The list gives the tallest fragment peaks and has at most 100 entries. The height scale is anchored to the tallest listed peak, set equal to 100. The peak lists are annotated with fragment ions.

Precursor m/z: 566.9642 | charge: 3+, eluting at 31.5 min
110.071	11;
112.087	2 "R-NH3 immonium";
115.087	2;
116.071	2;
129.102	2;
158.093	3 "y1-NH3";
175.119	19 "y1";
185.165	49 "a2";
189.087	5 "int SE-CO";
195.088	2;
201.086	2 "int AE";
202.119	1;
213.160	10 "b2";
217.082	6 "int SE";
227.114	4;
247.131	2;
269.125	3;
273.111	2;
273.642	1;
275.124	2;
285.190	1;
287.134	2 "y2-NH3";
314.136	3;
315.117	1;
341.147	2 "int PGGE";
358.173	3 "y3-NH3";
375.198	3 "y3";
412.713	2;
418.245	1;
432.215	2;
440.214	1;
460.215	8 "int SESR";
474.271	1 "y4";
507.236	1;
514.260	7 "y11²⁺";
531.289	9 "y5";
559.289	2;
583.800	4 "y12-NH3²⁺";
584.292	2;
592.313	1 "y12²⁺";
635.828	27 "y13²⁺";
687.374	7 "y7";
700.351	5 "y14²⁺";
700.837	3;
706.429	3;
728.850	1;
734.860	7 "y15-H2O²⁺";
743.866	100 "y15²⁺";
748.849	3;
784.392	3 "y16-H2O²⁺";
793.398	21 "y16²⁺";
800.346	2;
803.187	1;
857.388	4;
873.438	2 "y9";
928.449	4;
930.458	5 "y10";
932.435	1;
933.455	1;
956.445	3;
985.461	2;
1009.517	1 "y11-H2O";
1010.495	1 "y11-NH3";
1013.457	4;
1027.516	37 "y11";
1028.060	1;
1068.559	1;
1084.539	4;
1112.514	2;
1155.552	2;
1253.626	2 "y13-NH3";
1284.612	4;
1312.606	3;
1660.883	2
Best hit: LVSESRPGGEGVGVAER
Probability correct: 0.99
Modified residues: none
Molecular formula: C70H119N23O26
Theoretical neutral mass: 1697.8697 Da
Precursor mass error: +0.7 ppm
Intensity explained: 78%
Backbone bonds with an ion: 13 of 16
Termini: one end was not made by the enzyme

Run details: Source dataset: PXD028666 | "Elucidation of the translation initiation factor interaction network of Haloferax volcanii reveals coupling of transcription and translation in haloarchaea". Sample source (organism): Haloferax volcanii. The study maps the protein-protein interaction network of archaeal translation initiation factors and RNA polymerase subunits in Haloferax volcanii. N-terminally His6-tagged baits were overproduced in deletion or wild-type strains, affinity isolated under high salt, and co-isolated proteins identified by LC-MS/MS, with DHFR-overproducing and empty-vector strains as negative controls, in three biological replicates. The proteins were cleaved with trypsin. Fragmentation was carried out by HCD, with LTQ Orbitrap Velos as the instrument.